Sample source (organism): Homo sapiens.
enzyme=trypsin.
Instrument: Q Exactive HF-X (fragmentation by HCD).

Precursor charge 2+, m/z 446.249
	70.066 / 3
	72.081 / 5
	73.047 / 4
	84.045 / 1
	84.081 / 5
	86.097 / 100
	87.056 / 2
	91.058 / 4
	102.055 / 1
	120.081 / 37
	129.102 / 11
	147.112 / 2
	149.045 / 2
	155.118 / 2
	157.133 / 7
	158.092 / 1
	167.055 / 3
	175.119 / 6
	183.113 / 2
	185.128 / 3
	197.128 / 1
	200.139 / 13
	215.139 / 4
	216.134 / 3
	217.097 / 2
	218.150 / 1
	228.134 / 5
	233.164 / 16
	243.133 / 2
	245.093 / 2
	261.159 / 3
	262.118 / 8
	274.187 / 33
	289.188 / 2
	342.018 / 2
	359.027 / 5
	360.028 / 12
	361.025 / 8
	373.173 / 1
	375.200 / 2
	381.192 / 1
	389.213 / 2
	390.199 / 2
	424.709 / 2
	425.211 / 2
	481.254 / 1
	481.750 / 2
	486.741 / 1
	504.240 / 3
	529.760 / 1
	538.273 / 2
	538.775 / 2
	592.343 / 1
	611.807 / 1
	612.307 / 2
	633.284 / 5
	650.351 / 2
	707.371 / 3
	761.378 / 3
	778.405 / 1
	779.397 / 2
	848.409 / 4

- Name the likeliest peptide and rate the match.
  LADFGVAAK [confident, 99%]

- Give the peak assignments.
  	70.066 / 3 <none>
	72.081 / 5 <imm. V>
	73.047 / 4 <none>
	84.045 / 1 <none>
	84.081 / 5 <imm. K-NH3>
	86.097 / 100 <imm. L/I>
	87.056 / 2 <none>
	91.058 / 4 <none>
	102.055 / 1 <none>
	120.081 / 37 <imm. F>
	129.102 / 11 <y(1)-H2O>
	147.112 / 2 <y(1)>
	149.045 / 2 <none>
	155.118 / 2 <none>
	157.133 / 7 <a(2)>
	158.092 / 1 <none>
	167.055 / 3 <none>
	175.119 / 6 <none>
	183.113 / 2 <none>
	185.128 / 3 <b(2)>
	197.128 / 1 <none>
	200.139 / 13 <y(2)-H2O>
	215.139 / 4 <none>
	216.134 / 3 <none>
	217.097 / 2 <none>
	218.150 / 1 <y(2)>
	228.134 / 5 <int(GVA)>
	233.164 / 16 <none>
	243.133 / 2 <none>
	245.093 / 2 <none>
	261.159 / 3 <none>
	262.118 / 8 <none>
	274.187 / 33 <none>
	289.188 / 2 <y(3)>
	342.018 / 2 <none>
	359.027 / 5 <none>
	360.028 / 12 <none>
	361.025 / 8 <none>
	373.173 / 1 <none>
	375.200 / 2 <none>
	381.192 / 1 <y(8)-NH3++>
	389.213 / 2 <none>
	390.199 / 2 <none>
	424.709 / 2 <none>
	425.211 / 2 <none>
	481.254 / 1 <none>
	481.750 / 2 <none>
	486.741 / 1 <none>
	504.240 / 3 <b(5)>
	529.760 / 1 <none>
	538.273 / 2 <none>
	538.775 / 2 <none>
	592.343 / 1 <y(6)>
	611.807 / 1 <none>
	612.307 / 2 <none>
	633.284 / 5 <none>
	650.351 / 2 <none>
	707.371 / 3 <y(7)>
	761.378 / 3 <y(8)-NH3>
	778.405 / 1 <y(8)>
	779.397 / 2 <none>
	848.409 / 4 <none>
Another precursor seems to contribute: LFNLSKEDDVR, charge 3, m/z 445.90; its peaks: y(1) 175.12, b(2) 261.16, y(2) 274.19, b(3) 375.20, y(3) 389.21, y(5) 633.28, y(7) 848.41